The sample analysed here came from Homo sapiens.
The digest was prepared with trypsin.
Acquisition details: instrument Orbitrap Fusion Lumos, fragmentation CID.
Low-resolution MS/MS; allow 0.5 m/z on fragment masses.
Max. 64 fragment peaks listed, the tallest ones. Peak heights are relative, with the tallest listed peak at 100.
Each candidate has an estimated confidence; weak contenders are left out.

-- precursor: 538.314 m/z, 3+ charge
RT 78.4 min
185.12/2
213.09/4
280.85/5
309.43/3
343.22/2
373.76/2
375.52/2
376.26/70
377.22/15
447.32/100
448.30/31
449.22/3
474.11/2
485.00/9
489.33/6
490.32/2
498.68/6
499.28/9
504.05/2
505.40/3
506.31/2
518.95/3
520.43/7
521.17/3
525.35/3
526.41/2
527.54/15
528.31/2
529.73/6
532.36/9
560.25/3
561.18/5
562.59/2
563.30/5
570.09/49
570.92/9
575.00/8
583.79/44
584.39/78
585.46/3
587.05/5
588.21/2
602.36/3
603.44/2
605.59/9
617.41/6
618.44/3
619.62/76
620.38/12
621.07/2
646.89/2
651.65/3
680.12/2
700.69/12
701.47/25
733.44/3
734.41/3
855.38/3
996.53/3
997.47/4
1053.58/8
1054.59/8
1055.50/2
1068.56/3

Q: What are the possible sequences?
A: VLVVHDGFEGLAK(+229.16)
Estimated confidence: confident

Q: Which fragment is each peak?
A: a2 185.12, b2 213.09, y1 376.26, y1 isotope 377.22, y2 447.32, y2 isotope 448.30, b10++ 527.54, precursor-H2O+++ 532.36, y3 560.25, b11++ 583.79, y4 617.41, y4 isotope 618.44, b12++ 619.62, y11++ 700.69, b9 996.53, b10 1053.58

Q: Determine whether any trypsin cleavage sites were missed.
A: No, none.

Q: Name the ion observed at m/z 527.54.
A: Assignment for m/z 527.54: b10++, i.e. the first 10 residues (VLVVHDGFEG), charge 2+.

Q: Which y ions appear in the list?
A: y1, y2, y3, y4 and y11.